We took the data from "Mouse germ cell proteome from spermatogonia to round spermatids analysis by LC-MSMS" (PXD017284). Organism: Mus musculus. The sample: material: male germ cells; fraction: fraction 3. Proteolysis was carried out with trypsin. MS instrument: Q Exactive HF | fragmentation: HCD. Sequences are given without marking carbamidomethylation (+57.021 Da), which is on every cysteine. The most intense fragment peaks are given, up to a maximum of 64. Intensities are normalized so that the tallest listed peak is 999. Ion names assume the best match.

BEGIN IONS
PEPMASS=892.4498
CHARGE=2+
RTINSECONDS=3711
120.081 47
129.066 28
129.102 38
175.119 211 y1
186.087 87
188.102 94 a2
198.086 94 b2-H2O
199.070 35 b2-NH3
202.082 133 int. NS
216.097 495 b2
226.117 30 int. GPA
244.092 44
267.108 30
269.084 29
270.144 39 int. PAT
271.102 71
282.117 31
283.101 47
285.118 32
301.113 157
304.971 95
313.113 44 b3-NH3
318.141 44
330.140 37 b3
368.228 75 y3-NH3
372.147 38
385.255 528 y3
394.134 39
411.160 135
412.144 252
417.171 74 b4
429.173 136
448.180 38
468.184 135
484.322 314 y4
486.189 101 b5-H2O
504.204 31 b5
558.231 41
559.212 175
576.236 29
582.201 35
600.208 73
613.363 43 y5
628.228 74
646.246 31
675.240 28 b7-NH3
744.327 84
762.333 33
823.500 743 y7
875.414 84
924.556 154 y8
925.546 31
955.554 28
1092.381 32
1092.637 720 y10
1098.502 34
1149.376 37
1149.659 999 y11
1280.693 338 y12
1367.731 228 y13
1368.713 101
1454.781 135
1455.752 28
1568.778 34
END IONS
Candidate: NTNSSMGPATPLEVPLR
Confidence: 99%
Runners-up: none found
Modifications: none; Elemental formula: C75H126N22O26S; Calculated mass: 1782.8934 Da; Precursor error: -4.7 ppm; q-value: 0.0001; Protein's organism: Mus musculus; Measured neutral mass: 1782.885 Da; Order taken from the database: N1-T2, P8-A9, P11-L12, P15-L16